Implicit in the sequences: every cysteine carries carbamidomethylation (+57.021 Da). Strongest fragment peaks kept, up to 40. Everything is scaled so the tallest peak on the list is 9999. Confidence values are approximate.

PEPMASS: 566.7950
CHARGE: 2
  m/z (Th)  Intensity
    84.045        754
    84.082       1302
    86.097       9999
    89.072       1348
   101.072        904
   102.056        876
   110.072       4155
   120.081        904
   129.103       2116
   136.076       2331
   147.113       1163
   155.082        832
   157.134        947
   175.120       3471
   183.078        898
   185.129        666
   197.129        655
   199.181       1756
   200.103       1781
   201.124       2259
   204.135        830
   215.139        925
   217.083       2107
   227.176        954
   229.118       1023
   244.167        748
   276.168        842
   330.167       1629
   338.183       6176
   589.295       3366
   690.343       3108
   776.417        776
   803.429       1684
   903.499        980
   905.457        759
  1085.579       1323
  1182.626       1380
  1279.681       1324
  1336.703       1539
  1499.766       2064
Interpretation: TDLLTPSETR
Conf.: 0.99
Next best: nothing close
PTMs: none | Share of listed intensity explained: 38% | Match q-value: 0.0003 | Source protein: DUF427 domain-containing protein (SRIMR7_05550, A0ABY3YW81) | Stretches of unproven order: T1-D2, P6-E8
Identified fragments: {"175.120": "y1", "276.168": "y2", "589.295": "y5", "690.343": "y6", "803.429": "y7", "217.083": "b2", "330.167": "b3", "84.045": "imm E-18", "86.097": "imm L/I", "102.056": "imm E"}

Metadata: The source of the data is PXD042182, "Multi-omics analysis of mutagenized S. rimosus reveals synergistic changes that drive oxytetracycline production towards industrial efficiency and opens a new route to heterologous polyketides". The sample was obtained from Streptomyces rimosus subsp. rimosus. Experimental condition: material: cells. Protease used: trypsin. The experiment used Q Exactive HF as its mass spectrometer. The software merged each recognised isotope cluster into one peak at charge 1.